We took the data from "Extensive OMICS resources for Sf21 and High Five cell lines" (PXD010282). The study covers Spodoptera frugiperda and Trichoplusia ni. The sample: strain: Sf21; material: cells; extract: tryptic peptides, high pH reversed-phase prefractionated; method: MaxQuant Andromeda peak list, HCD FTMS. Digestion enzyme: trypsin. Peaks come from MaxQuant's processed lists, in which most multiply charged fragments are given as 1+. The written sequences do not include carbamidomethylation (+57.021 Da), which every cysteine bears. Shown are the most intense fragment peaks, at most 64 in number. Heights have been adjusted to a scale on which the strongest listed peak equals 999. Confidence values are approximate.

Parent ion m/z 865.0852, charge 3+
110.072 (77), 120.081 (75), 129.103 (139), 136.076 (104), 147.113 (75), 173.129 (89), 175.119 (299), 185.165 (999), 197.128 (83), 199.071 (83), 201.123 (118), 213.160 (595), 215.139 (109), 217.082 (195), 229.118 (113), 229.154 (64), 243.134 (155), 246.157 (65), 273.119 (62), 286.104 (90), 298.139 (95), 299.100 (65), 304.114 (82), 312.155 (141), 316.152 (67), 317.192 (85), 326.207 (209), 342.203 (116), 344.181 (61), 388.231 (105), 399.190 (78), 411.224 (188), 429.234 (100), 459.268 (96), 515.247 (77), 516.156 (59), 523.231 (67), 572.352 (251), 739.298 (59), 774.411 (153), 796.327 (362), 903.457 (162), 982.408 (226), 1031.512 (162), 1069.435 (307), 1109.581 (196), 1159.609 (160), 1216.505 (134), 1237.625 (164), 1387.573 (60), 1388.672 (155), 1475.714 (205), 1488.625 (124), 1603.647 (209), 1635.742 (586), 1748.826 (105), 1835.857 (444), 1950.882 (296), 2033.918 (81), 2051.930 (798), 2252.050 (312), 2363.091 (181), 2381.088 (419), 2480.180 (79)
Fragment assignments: {"int. SI-CO": 173.129, "y1": 175.119, "a2": 185.165, "int. IT-H2O": 197.128, "int. ES-H2O": 199.071, "int. SI": 201.123, "b2": 213.160, "int. IT": 215.139, "int. ES": 217.082, "int. VE": 229.118, "y2": 246.157, "int. TDS-H2O": 286.104, "int. VES-H2O": 298.139, "int. TDS": 304.114, "int. VES": 316.152, "y3": 317.192, "b3": 342.203, "y4": 388.231, "b4-H2O": 411.224, "b4": 429.234, "y5": 459.268, "y6": 572.352, "y8": 774.411, "y9": 903.457, "y10": 1031.512, "y11": 1159.609, "y14": 1388.672, "y15": 1475.714, "y16": 1635.742, "y17": 1748.826, "y18": 1835.857, "y19": 1950.882, "y20-H2O": 2033.918, "y20": 2051.930, "y22": 2252.050, "y23-H2O": 2363.091, "y23": 2381.088, "y24": 2480.180}
Plausible peptides:
#1 IVESITDSICSGGDKQESDLAAAAR	0.99
Modifications: only the fixed ones
Error: +0.0 ppm
Explained intensity: 71%
Cleavages seen: 21 of 24
Protein's organism: Spodoptera frugiperda
Order taken from the database: G12-D14, S18-D19